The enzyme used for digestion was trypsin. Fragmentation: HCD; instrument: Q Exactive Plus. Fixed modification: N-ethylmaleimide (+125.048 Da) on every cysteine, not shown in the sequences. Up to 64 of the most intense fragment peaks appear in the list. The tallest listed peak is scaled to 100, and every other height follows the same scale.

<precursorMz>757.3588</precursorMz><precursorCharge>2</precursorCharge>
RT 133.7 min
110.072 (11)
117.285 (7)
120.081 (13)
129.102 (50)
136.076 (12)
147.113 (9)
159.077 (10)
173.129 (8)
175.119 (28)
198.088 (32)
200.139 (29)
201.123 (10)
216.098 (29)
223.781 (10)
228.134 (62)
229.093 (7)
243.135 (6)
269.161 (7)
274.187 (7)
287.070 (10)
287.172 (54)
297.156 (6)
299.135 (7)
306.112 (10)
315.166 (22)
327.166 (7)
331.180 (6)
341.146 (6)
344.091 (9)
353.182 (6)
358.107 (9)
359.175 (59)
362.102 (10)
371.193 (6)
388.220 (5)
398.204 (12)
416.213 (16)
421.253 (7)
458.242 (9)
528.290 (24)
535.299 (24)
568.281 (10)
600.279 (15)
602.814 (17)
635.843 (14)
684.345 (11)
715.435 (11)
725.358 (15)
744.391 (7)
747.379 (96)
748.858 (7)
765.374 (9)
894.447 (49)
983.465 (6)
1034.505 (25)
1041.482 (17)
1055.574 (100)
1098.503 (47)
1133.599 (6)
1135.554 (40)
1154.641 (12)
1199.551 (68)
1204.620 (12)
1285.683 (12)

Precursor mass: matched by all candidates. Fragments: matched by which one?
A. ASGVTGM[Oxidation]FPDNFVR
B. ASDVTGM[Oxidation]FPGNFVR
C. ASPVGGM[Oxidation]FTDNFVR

The answer is ASGVTGM[Oxidation]FPDNFVR, option A.

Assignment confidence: high
Annotation: 120.081 is imm. F, 159.077 is b2, 175.119 is y1, 198.088 is b3-H2O, 216.098 is b3, 274.187 is y2, 287.172 is a4, 297.156 is b4-H2O, 306.112 is internal TGM[Oxidation], 315.166 is b4, 388.220 is a5, 398.204 is b5-H2O, 416.213 is b5, 421.253 is y3, 535.299 is y4, 568.281 is y10-CH4SO++, 600.279 is y10++, 725.358 is precursor-CH4SO++, 747.379 is y6, 894.447 is y7, 1034.505 is y9-CH4SO, 1041.482 is y8, 1098.503 is y9, 1135.554 is y10-CH4SO, 1199.551 is y10